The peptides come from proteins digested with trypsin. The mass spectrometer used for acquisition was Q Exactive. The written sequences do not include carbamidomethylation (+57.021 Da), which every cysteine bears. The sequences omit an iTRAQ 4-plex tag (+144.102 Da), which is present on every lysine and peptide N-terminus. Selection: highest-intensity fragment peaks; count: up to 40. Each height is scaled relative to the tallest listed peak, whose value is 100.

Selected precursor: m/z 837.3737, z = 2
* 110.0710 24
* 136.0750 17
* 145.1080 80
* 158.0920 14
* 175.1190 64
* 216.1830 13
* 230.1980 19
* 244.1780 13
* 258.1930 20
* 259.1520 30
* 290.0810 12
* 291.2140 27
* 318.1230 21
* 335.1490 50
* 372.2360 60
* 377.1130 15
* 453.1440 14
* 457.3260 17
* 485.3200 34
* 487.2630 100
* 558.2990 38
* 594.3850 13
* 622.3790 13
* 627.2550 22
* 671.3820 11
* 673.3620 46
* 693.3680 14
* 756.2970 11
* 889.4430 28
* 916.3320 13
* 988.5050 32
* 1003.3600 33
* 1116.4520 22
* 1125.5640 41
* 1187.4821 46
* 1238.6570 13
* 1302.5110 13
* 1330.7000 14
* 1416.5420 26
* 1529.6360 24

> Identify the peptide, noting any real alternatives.
- INDALSCEYECR (prob. 99%)

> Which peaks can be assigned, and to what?
immonium Y = 136.0750; tag ion = 145.1080; y1-NH3 = 158.0920; y1 = 175.1190; a1 = 230.1980; b1 = 258.1930; internal-CE = 290.0810; y2-NH3 = 318.1230; y2 = 335.1490; b2 = 372.2360; internal-SCE = 377.1130; internal-CEY = 453.1440; b3 = 487.2630; b4 = 558.2990; y4 = 627.2550; b5 = 671.3820; y5 = 756.2970; y6 = 916.3320; y7 = 1003.3600; y8 = 1116.4520; y9 = 1187.4821; y10 = 1302.5110; y11 = 1416.5420

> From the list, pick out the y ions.
y1, y2, y4, y5, y6, y7, y8, y9, y10 and y11.